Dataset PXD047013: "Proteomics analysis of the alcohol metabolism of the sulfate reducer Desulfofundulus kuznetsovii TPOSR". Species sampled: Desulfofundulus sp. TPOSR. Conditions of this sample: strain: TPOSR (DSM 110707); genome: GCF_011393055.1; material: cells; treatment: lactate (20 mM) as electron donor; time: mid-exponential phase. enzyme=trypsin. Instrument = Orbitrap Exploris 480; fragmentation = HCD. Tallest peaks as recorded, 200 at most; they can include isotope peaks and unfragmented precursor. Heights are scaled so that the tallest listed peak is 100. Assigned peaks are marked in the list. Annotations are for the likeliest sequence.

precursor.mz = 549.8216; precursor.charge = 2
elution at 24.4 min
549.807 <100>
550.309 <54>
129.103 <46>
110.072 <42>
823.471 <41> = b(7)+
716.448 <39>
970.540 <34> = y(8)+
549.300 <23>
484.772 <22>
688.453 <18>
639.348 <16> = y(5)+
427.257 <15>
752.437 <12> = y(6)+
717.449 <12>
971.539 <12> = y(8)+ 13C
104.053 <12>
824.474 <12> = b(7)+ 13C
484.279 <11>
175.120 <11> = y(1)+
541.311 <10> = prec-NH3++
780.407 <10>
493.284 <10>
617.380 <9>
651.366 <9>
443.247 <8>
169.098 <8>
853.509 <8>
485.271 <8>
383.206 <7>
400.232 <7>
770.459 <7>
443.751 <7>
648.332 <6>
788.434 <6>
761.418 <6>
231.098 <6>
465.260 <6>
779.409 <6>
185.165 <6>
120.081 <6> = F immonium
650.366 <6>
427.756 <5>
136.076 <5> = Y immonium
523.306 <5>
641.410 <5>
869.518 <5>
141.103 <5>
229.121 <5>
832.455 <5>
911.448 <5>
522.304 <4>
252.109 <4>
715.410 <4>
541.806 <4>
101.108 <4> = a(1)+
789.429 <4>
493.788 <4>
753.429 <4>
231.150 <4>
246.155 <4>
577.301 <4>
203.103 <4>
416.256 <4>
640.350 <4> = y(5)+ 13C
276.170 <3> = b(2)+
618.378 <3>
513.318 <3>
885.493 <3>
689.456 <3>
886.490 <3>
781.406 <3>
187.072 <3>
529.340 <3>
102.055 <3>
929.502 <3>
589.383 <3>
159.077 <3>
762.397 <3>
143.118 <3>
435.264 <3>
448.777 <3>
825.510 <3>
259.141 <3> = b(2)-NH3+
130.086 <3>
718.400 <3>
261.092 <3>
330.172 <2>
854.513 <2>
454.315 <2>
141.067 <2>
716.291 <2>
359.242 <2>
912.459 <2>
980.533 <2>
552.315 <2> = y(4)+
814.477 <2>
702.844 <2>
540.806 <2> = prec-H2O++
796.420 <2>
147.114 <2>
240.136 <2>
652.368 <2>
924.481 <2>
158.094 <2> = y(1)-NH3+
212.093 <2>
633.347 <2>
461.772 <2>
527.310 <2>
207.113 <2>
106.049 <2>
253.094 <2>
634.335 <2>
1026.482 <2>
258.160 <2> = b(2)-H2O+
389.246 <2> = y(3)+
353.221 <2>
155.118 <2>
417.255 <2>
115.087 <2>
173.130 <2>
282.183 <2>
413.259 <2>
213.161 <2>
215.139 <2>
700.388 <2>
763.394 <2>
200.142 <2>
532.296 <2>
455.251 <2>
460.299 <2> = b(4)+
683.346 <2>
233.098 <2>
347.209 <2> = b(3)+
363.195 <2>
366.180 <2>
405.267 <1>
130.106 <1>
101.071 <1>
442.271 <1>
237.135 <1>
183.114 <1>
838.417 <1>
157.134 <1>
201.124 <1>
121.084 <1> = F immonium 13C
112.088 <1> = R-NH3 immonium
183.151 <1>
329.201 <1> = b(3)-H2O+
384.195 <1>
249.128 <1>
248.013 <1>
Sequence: KFALSYITR [secure]
Mods: none | Elemental formula: C52H83N13O13 | Calculated mass: 1097.6233 Da | Error: +4.8 ppm | Intensity explained: 19% | Bond coverage: 8 of 8 | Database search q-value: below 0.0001 | Residues the ladder does not order: none
Likely interfering peptide: ADMEQYLAR, 2+, precursor 548.76. Ions: 187.072 = b(2)+ | 246.155 = y(2)+ | 359.242 = y(3)+ | 522.304 = y(4)+ | 650.366 = y(5)+ | 779.409 = y(6)+